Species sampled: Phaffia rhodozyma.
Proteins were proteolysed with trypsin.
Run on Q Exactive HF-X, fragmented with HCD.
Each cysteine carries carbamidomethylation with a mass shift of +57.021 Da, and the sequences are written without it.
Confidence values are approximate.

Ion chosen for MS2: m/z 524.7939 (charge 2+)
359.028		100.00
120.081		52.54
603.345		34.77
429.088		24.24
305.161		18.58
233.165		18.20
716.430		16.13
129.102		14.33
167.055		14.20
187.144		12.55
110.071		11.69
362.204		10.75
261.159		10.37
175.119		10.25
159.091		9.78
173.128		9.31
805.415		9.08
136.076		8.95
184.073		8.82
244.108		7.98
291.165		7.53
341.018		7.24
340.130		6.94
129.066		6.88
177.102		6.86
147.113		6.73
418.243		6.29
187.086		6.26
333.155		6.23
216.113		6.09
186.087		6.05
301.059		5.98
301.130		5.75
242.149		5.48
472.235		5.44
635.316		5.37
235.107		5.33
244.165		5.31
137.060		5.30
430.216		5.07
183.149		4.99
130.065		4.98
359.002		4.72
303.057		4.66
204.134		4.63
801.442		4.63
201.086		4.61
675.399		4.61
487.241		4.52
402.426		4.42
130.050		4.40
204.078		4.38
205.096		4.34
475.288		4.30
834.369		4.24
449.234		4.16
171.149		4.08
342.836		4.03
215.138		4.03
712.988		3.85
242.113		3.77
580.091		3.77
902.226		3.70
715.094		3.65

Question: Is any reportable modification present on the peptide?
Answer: No modifications to list.

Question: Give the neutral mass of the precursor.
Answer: 1047.573 Da, from (m/z − 1.00728) × 2.

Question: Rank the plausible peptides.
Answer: AGGFLGALASGK (prob. 99%)

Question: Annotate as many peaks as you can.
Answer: imm F 120.081, b2 129.066, y1-H2O 129.102, y1 147.113, b3 186.087, y2 204.134, internal-LGA 242.149, y3 291.165, a4 305.161, b4 333.155, y4 362.204, y5 475.288, y7 603.345, y8 716.430

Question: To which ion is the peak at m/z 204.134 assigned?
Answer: m/z 204.134: y2, the last 2 residues (GK), charge 1+.

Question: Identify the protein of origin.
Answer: Adenosine kinase (A0A0F7SSE1), residues 308 to 319.